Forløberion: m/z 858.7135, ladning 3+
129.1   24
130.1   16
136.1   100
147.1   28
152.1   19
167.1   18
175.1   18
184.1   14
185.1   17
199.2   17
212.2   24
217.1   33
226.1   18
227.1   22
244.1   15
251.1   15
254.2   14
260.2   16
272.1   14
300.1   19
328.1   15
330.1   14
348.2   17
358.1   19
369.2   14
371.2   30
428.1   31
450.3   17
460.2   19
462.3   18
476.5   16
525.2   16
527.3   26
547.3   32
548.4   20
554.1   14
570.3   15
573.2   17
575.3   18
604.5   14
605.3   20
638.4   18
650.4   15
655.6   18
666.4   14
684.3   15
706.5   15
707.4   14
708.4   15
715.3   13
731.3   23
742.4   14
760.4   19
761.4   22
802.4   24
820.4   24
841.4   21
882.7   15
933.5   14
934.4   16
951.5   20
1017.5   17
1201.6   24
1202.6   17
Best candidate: MPETNQLHLPNPSSQADS(+79.97)PSSEK (prob. 85%) or MPETNQLHLPNPSS(+79.97)QADSPSSEK (prob. 10%)
Too few site-determining ions to place the modification firmly.
Modified residues: phosphorylation on S18
Chemical formula: C103H165N30O43PS
Share of listed intensity explained: 27%
Cleavages seen: 7 of 22
Source protein: LIM and calponin homology domains-containing protein 1 (Limch1, Q3UH68)
Position in protein: 734-756
Neutral mass: 2573.119 Da
Residues the ladder does not order: M1-E3, T4-N5, Q6-H8, L9-N11, P12-S18, S20-E22
Peak identities, taking the likeliest candidate:
129.1	y1-H2O
147.1	y1
330.1	a3
358.1	b3
450.3	y4
476.5	b8²⁺
547.3	y5
573.2	b5
638.4	b11²⁺
650.4	y12²⁺
684.3	b6-NH3
731.3	y7-H3PO4
802.4	y8-H3PO4
934.4	b8-NH3
951.5	b8
1017.5	y10-H3PO4
1201.6	y12-H3PO4

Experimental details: The origin of the sample is Mus musculus. MS used: Orbitrap Fusion Lumos. Fragments were measured at unit resolution, so match them within 0.5 m/z.